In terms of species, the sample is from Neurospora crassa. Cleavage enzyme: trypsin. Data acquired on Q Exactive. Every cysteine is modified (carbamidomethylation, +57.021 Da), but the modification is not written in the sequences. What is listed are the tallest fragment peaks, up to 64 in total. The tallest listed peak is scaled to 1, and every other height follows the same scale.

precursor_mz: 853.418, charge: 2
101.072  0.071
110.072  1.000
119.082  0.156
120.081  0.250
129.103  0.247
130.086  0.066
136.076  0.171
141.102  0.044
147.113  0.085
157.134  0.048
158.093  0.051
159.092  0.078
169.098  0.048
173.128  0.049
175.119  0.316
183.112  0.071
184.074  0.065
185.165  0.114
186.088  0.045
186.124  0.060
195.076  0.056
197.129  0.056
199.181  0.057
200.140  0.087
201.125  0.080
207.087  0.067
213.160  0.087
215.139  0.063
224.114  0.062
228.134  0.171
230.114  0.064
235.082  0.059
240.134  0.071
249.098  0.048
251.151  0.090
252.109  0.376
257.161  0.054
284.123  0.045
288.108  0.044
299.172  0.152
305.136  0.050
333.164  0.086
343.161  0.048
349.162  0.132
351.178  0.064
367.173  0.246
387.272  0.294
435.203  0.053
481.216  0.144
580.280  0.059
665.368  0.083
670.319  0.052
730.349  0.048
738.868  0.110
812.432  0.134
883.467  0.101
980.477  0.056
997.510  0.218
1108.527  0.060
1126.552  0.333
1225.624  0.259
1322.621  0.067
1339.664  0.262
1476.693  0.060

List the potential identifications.
TQHNVENAFYDLVR
Confidence: near certain, 99%
Close rivals: none

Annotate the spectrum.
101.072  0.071 [immonium Q]
110.072  1.000 [immonium H]
119.082  0.156 [unassigned]
120.081  0.250 [immonium F]
129.103  0.247 [unassigned]
130.086  0.066 [unassigned]
136.076  0.171 [immonium Y]
141.102  0.044 [unassigned]
147.113  0.085 [unassigned]
157.134  0.048 [unassigned]
158.093  0.051 [y1-NH3]
159.092  0.078 [unassigned]
169.098  0.048 [unassigned]
173.128  0.049 [unassigned]
175.119  0.316 [y1]
183.112  0.071 [unassigned]
184.074  0.065 [unassigned]
185.165  0.114 [int LV-CO]
186.088  0.045 [int NA]
186.124  0.060 [unassigned]
195.076  0.056 [unassigned]
197.129  0.056 [unassigned]
199.181  0.057 [unassigned]
200.140  0.087 [unassigned]
201.125  0.080 [unassigned]
207.087  0.067 [unassigned]
213.160  0.087 [int LV]
215.139  0.063 [unassigned]
224.114  0.062 [int HN-CO]
228.134  0.171 [unassigned]
230.114  0.064 [b2]
235.082  0.059 [unassigned]
240.134  0.071 [unassigned]
249.098  0.048 [unassigned]
251.151  0.090 [unassigned]
252.109  0.376 [int HN]
257.161  0.054 [y2-NH3]
284.123  0.045 [unassigned]
288.108  0.044 [unassigned]
299.172  0.152 [unassigned]
305.136  0.050 [unassigned]
333.164  0.086 [unassigned]
343.161  0.048 [int NVE]
349.162  0.132 [b3-H2O]
351.178  0.064 [int HNV]
367.173  0.246 [b3]
387.272  0.294 [y3]
435.203  0.053 [unassigned]
481.216  0.144 [b4]
580.280  0.059 [b5]
665.368  0.083 [y5]
670.319  0.052 [unassigned]
730.349  0.048 [y12-NH3++]
738.868  0.110 [y12++]
812.432  0.134 [y6]
883.467  0.101 [y7]
980.477  0.056 [y8-NH3]
997.510  0.218 [y8]
1108.527  0.060 [unassigned]
1126.552  0.333 [y9]
1225.624  0.259 [y10]
1322.621  0.067 [unassigned]
1339.664  0.262 [y11]
1476.693  0.060 [unassigned]